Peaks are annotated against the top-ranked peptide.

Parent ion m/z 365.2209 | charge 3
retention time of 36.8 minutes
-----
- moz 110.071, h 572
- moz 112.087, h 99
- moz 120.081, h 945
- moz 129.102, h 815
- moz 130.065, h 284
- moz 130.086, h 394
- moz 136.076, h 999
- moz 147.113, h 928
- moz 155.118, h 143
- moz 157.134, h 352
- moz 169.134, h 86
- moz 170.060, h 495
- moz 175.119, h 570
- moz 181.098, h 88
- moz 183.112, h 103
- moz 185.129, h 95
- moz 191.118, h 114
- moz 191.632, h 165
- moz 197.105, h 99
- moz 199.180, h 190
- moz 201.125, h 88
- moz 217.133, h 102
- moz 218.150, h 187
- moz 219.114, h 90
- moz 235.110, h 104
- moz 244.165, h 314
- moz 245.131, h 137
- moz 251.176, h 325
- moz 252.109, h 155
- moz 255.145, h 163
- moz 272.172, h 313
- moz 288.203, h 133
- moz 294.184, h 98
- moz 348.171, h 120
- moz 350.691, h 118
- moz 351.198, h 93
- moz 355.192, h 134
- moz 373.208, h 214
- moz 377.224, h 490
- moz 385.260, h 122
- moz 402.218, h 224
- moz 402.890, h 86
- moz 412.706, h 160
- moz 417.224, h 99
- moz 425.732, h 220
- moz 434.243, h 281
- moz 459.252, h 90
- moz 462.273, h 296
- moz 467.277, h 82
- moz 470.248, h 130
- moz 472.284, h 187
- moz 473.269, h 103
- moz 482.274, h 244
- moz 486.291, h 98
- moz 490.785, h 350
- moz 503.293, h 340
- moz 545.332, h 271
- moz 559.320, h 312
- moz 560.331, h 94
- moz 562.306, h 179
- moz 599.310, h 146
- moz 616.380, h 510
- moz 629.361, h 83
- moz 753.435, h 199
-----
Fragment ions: y1 = 175.119, y2 = 288.203, y4 = 503.293, y5 = 616.380, y6 = 753.435, y6²⁺ = 377.224, y7²⁺ = 434.243, y8²⁺ = 490.785, y7-NH3²⁺ = 425.732, y8-NH3²⁺ = 482.274, a2 = 199.180, imm. H = 110.071, imm. R-NH3 = 112.087
Best candidate: ILNHLNTLR
P(correct): 99%
Competing matches: none
PTMs: none | Formula: C48H84N16O13 | Monoisotopic mass: 1092.6404 Da | Precursor mass error: +0.5 ppm | Matched intensity: 27% | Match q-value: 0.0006 | Residues the ladder does not order: N6-T7

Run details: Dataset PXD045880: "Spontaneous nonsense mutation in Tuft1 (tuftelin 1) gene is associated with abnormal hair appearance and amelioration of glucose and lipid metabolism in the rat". Species: Rattus norvegicus. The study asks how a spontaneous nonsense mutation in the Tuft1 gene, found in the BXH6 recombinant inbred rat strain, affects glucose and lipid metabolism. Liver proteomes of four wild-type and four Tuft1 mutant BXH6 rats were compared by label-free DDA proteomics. Digestion was done with trypsin. The spectra come from Orbitrap Exploris 480, and fragmentation was by HCD.